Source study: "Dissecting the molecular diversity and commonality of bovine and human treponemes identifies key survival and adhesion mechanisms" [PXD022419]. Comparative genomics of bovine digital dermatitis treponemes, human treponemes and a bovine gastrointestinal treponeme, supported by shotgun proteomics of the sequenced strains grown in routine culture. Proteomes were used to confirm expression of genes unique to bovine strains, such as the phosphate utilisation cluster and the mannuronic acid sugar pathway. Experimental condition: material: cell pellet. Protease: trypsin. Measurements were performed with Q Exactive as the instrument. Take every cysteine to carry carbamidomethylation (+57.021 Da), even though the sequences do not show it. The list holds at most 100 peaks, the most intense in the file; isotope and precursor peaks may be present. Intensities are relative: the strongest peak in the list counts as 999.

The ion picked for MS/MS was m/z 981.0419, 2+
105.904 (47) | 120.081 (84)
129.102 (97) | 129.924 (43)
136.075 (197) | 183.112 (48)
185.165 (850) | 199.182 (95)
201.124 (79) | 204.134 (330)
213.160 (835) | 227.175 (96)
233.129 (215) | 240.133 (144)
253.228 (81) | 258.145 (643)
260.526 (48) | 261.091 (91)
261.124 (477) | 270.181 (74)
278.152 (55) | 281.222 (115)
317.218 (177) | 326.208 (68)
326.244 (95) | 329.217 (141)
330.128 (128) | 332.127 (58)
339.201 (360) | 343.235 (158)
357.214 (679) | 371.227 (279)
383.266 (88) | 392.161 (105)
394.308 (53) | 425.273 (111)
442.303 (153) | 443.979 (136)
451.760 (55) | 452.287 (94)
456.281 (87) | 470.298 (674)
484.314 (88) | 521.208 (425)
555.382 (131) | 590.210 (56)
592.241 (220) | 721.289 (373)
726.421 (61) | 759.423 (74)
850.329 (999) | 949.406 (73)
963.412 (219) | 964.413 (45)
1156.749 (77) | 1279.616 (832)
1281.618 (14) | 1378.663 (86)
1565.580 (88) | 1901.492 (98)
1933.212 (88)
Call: VILSGLVPYMEAEEILGK
ID confidence: 0.90
Formula: C90H149N19O27S
Calculated monoisotopic mass: 1960.0591 Da
Precursor mass error: +5.2 ppm
Bond coverage: 7 of 17
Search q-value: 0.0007
Protein match: Methionine--tRNA ligase (metG, A0A0B7GWC0)
Position in protein: 641-658
Precursor neutral mass: 1960.069 Da
Explained peaks:
  129.102 y1-18
  136.075 immonium Y
  185.165 a2
  204.134 y2
  213.160 b2
  240.133 internal LSG-18
  258.145 internal LSG
  270.181 internal GLV
  317.218 y3
  326.244 b3
  330.128 internal EAE
  332.127 internal MEA
  357.214 internal SGLV
  371.227 internal ILSG
  392.161 internal PYM
  442.303 a5
  452.287 b5-18
  470.298 b5
  521.208 internal PYME
  592.241 internal PYMEA
  721.289 internal PYMEAE
  759.423 y7
  1279.616 y11